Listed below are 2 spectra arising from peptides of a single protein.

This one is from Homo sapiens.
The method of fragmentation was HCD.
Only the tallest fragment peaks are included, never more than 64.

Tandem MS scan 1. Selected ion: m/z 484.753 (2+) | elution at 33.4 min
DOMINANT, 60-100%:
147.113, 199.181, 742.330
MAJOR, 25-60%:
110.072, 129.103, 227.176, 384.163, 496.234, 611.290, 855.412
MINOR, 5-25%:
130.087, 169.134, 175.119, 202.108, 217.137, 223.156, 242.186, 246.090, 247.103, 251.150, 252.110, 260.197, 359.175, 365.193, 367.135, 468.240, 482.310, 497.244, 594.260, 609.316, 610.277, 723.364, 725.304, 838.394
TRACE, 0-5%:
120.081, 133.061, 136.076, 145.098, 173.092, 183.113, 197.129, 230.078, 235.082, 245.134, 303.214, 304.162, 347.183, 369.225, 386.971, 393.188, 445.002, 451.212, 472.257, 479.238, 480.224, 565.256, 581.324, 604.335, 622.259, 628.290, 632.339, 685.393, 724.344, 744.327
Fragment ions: 133.061 [y1 +N] | 247.103 [y2 +N] | 384.163 [y3 +H] | 497.244 [y4 +L] | 611.290 [y5 +N] | 742.330 [y6 +M] | 855.412 [y7 +L] | 227.176 [b2 +IL] | 472.257 [b4 +MN] | 230.078 [y2-NH3] | 367.135 [y3-NH3] | 479.238 [y4-H2O] | 480.224 [y4-NH3] | 594.260 [y5-NH3] | 725.304 [y6-NH3] | 838.394 [y7-NH3] | 199.181 [a2] | 217.137 [internal LM-CO] | 223.156 [internal LH-CO] | 245.134 [internal LM] | 246.090 [internal MN] | 251.150 [internal LH] | 252.110 [internal HN] | 359.175 [internal LMN] | 365.193 [internal NLH] | 496.234 [internal MNLH] | 110.072 [imm H]
Top candidate: ILMNLHNN, probability 0.99

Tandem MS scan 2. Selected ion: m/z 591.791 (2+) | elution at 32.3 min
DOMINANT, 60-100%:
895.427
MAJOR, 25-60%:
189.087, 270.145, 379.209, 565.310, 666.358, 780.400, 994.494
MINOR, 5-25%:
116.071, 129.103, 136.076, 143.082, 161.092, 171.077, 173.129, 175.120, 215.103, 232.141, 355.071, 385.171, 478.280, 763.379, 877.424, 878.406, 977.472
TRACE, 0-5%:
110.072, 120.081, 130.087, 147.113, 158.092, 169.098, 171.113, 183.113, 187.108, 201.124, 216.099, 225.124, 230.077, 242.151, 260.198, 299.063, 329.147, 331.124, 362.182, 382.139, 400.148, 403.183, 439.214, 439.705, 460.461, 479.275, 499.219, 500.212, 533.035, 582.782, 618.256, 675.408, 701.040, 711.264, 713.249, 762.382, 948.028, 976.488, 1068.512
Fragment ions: 175.120 [y1 +R] | 232.141 [y2 +G] | 379.209 [y3 +F] | 478.280 [y4 +V] | 565.310 [y5 +S] | 666.358 [y6 +T] | 780.400 [y7 +N] | 895.427 [y8 +D] | 994.494 [y9 +V] | 189.087 [b2 +ST] | 403.183 [b4 +VD] | 158.092 [y1-NH3] | 362.182 [y3-NH3] | 763.379 [y7-NH3] | 877.424 [y8-H2O] | 878.406 [y8-NH3] | 439.214 [y8-H2O²⁺] | 439.705 [y8-NH3²⁺] | 976.488 [y9-H2O] | 977.472 [y9-NH3] | 171.077 [b2-H2O] | 270.145 [b3-H2O] | 385.171 [b4-H2O] | 499.219 [b5-H2O] | 161.092 [a2] | 582.782 [p-H2O²⁺] | 169.098 [internal SV-H2O] | 173.129 [internal TV-CO] | 183.113 [internal TV-H2O] | 187.108 [internal SV] | 201.124 [internal TV] | 215.103 [internal VD] | 216.099 [internal NT] | 230.077 [internal DN] | 329.147 [internal VDN] | 331.124 [internal DNT] | 120.081 [imm F]
Top candidate: STVDNTSVFGR, probability 0.99

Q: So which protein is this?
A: Protein Wnt-5a (WNT5A, P41221).

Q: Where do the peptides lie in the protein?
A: STVDNTSVFGR (116-126), ILMNLHNN (216-223).

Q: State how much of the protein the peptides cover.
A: Residue count: 19 covered of 380 total (5%).